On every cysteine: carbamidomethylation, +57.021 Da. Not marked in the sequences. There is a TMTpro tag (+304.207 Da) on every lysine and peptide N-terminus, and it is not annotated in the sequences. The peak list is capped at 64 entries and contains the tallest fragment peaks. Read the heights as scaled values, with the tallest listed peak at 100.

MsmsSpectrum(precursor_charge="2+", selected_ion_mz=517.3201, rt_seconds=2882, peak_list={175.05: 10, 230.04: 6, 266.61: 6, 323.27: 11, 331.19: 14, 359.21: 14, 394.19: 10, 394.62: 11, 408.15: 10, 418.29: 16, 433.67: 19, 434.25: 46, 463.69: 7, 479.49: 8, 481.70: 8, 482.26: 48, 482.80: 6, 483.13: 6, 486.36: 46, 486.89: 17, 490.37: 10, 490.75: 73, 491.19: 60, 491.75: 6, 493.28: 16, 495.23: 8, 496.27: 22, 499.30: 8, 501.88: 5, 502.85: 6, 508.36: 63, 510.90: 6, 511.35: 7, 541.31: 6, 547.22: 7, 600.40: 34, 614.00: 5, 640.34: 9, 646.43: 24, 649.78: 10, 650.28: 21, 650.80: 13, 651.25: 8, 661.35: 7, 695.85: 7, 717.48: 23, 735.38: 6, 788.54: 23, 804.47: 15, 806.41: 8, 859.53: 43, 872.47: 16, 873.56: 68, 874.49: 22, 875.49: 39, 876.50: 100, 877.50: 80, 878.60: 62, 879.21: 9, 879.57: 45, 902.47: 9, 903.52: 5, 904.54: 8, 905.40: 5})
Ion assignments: 175.05 -> y1; 434.25 -> b1; 508.36 -> p-18^2; 547.22 -> b2; 600.40 -> y6; 646.43 -> b3; 717.48 -> b4; 788.54 -> b5; 859.53 -> b6
Putative IDs:
1. ELVAAAR | 0.65
2. EIVAAAR | 0.30

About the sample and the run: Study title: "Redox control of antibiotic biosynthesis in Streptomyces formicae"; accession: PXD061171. The specimen is from Streptomyces formicae. Conditions of this sample: material: whole-cell biomass; medium: SFM agar; time: 5 days growth. Proteolytic enzyme: trypsin. Fragmentation: CID; instrument: Orbitrap Eclipse. Fragment tolerance: 0.5 m/z.